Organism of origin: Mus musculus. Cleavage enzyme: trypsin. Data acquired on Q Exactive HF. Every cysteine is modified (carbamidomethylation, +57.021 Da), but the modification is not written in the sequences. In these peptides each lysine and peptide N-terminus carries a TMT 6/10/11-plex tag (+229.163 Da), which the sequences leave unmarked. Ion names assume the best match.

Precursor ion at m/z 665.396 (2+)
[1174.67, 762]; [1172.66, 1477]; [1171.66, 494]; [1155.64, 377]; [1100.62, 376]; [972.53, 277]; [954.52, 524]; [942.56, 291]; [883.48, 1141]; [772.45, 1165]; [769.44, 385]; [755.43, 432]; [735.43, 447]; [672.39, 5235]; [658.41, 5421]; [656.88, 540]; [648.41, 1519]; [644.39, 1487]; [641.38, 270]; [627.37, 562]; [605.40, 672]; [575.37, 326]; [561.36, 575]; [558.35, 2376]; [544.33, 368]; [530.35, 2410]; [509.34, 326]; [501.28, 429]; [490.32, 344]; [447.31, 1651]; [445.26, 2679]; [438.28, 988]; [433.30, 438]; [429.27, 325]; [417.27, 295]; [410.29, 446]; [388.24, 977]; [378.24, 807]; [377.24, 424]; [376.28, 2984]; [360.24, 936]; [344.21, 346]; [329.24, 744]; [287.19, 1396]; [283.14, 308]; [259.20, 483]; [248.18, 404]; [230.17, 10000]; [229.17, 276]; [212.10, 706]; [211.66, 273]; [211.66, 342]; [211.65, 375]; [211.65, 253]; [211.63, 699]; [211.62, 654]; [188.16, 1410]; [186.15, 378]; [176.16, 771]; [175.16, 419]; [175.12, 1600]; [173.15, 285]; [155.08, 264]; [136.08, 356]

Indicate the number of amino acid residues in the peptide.
Length: 9 residues.

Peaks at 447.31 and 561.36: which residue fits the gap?
Measured gap 114.05 versus residue mass 114.04: a match to asparagine (N).

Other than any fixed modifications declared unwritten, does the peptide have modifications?
None.

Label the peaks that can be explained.
  376.28 y1 +K
  447.31 y2 +A
  561.36 y3 +N
  658.41 y4 +P
  772.45 y5 +N
  942.56 y7 +GL
  287.19 b1 +G
  388.24 b2 +T
  445.26 b3 +G
  558.35 b4 +L
  672.39 b5 +N
  769.44 b6 +P
  883.48 b7 +N
  954.52 b8 +A
  544.33 y3-NH3
  641.38 y4-NH3
  755.43 y5-NH3
  259.20 a1
  360.24 a2
  417.27 a3
  530.35 a4
  644.39 a5
  656.88 parent-NH3++
  212.10 int NP
  283.14 int PNA
  230.17 tag ion

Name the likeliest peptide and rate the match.
GTGLNPNAK, probability 0.99